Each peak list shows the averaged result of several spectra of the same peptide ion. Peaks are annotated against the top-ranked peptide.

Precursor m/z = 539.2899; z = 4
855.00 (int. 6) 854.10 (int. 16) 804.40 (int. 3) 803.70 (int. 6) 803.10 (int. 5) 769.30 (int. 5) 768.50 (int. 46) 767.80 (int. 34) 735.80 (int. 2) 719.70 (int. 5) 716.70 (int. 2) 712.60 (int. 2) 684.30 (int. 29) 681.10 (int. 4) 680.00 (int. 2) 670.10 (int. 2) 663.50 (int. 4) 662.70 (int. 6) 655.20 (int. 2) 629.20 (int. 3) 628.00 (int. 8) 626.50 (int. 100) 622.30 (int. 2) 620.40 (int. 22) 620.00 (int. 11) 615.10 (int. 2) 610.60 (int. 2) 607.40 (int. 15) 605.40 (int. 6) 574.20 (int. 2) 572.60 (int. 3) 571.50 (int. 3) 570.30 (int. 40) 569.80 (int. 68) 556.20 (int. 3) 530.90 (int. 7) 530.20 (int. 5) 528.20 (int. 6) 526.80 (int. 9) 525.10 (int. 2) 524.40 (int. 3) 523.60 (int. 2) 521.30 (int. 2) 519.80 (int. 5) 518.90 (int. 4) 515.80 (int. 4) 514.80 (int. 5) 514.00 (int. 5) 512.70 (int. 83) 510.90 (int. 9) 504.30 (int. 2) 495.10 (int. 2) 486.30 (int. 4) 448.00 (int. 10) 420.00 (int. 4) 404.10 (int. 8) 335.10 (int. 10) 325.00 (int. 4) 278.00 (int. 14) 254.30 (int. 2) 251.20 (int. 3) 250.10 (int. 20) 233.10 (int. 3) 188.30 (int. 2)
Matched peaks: 486.30 y4 | 605.40 y10^2 | 767.80 y13^2 +PID | 512.70 y13^3 | 854.10 y15^2 +TA | 569.80 y15^3 | 607.40 y16^3 +I | 626.50 y17^3 +G | 278.00 b2 +NY | 335.10 b3 +G | 448.00 b4 +I | 620.00 b6 +TA | 250.10 a2
Peptide: NYGITAPIDVHLM[+15.9949]VKPVDR (prob. 99%)
Chemical formula: C96H156N26O28S
Bond coverage: 6 of 18
Organism: Escherichia coli

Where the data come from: The sample material stems from Escherichia coli. Fragmentation = CID. Fragment masses are of low resolution, good to about 0.5 m/z.